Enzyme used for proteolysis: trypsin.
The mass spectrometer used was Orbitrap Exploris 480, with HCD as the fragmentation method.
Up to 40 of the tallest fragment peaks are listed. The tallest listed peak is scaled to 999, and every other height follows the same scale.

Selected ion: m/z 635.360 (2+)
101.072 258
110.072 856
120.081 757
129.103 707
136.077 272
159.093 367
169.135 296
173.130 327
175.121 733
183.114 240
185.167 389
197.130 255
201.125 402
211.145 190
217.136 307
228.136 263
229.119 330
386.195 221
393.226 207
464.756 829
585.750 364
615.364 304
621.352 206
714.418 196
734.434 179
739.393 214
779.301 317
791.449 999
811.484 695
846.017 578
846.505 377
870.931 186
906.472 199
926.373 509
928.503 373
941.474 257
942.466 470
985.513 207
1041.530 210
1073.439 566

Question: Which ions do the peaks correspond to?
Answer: y1 +R 175.121 | y3 +FA 393.226 | y6 +IID 734.434 | y7 +G 791.449 | y8 +H 928.503 | y8²⁺ 464.756 | b2 +DI 229.119 | a2 201.125 | imm. H 110.072 | imm. F 120.081

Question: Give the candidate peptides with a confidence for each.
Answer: DILHGIIDFAR
P(correct): 90%
Other possibilities: none

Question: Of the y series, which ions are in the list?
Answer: y1, y3, y6, y7 and y8.

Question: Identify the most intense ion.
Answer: For m/z 791.449, the assignment is y7: the last 7 residues (GIIDFAR), charge 1+.

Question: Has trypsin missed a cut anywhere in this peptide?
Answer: No site was missed.

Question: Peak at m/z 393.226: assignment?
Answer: The peak at m/z 393.226 is y3: the last 3 residues (FAR), charge 1+.